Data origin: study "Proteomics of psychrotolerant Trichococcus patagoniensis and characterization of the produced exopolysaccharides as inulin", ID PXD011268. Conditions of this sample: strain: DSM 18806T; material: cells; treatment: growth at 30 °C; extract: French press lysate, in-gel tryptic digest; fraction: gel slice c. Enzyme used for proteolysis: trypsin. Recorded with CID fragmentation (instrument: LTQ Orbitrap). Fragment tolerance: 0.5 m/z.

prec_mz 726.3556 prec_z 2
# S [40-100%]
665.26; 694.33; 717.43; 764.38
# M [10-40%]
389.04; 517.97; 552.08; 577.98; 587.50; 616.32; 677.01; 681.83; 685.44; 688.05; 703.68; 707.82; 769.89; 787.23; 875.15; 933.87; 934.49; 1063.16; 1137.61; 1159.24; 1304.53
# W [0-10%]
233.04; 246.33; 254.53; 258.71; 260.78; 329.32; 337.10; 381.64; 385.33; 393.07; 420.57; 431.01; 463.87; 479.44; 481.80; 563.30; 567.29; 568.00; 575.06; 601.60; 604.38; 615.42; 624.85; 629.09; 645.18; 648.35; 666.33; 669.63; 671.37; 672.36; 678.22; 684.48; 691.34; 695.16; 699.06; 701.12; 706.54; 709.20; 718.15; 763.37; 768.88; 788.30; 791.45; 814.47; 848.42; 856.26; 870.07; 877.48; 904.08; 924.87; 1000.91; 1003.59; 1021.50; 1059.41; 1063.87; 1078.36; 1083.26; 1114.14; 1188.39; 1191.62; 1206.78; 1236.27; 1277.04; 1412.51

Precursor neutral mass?
By the relation M = (m/z − 1.00728) × 2, M is 1450.697 Da.

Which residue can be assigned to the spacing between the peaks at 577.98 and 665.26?
The step is 87.28; serine (S) has residue mass 87.03 and matches it.

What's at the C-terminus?
Arginine, R.

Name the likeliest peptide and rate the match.
M(ox)LQEGLVSM(ox)GQAR
Probability correct: 0.99
Lower-ranked matches: none

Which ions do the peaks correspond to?
233.04 is a2, 389.04 is b3, 431.01 is y4, 517.97 is b4, 575.06 is b5, 577.98 is y5, 665.26 is y6, 666.33 is y6 iso1, 688.05 is b6, 717.43 is parent-H2O²⁺, 764.38 is y7, 787.23 is b7, 788.30 is b7 iso1, 856.26 is b8-H2O, 877.48 is y8, 934.49 is y9, 1021.50 is b9, 1063.16 is y10, 1078.36 is b10, 1188.39 is b11-H2O, 1191.62 is y11, 1304.53 is y12

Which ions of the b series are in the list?
b3, b4, b5, b6, b7, b9 and b10.

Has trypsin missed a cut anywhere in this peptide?
No, none.

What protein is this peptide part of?
Chromosome segregation DNA-binding protein (C8U37_11311, A0A2T5IIF8), residues 179 to 191.